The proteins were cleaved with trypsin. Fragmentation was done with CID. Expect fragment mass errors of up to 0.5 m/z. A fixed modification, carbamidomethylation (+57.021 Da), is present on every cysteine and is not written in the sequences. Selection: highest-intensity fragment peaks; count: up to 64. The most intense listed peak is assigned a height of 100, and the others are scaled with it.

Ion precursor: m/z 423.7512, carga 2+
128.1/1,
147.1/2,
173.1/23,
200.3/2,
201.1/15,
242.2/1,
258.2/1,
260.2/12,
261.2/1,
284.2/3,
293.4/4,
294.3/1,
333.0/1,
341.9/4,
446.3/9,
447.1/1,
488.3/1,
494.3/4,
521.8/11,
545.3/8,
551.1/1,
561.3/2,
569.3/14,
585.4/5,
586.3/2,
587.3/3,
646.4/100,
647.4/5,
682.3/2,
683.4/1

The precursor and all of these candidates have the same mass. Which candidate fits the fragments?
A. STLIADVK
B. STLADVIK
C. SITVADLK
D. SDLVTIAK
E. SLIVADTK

C, that is, SITVADLK. b and y ions with a match: 2 for A, 5 for B, 7 for C, 1 for D and 3 for E.

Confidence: very high
Fragment annotation: y1 (147.1), a2 (173.1), b2 (201.1), y2 (260.2), b3-18 (284.2), y4 (446.3), y5 (545.3), b6-18 (569.3), b6 (587.3), y6 (646.4), y6 M+1 (647.4)